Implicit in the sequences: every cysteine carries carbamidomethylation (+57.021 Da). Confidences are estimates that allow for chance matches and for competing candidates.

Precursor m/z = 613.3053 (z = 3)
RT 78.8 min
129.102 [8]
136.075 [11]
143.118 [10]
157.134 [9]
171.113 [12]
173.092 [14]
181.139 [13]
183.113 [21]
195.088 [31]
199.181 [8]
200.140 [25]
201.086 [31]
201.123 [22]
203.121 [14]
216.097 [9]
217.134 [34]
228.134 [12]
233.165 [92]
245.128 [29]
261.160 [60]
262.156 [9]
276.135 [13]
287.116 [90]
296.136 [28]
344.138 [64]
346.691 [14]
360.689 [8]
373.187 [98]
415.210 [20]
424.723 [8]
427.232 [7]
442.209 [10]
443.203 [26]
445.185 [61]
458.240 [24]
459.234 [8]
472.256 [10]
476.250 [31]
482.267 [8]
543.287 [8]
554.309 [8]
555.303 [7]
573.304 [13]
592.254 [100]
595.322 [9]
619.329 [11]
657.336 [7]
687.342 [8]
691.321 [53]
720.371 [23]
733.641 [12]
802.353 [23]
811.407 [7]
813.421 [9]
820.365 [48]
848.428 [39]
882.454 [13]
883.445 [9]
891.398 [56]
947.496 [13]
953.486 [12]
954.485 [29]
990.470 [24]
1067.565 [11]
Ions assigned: 287.116 y2 +HM; 344.138 y3 +G; 445.185 y4 +T; 592.254 y5 +F; 691.321 y6 +V; 820.365 y7 +E; 891.398 y8 +A; 990.470 y9 +V; 261.160 b2 +FL; 476.250 b4 +SQ; 573.304 b5 +P; 720.371 b6 +F; 848.428 b7 +Q; 947.496 b8 +V; 802.353 y7-H2O; 458.240 b4-H2O; 233.165 a2; 143.118 internal VA-CO; 171.113 internal VA; 173.092 internal AE-CO; 183.113 internal LS-H2O; 195.088 internal GH; 200.140 internal QV-CO; 201.086 internal AE; 201.123 internal LS; 216.097 internal SQ; 217.134 internal PF-CO; 228.134 internal QV; 245.128 internal PF; 276.135 internal FQ; 296.136 internal TGH; 373.187 internal QPF; 443.203 internal FTGH; 472.256 internal PFQV
Hits:
#1 FLSQPFQVAEVFTGHM, 0.99
Chemical formula: C86H124N20O23S; Share of listed intensity explained: 80%; Cleavages seen: 12 of 15; Protein: ATP synthase F(1) complex subunit beta, mitochondrial (ATP5F1B, P06576); Order taken from the database: F1-L2, S3-Q4, H15-M16

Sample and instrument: Sample source (organism): Homo sapiens. Fragmentation type: HCD.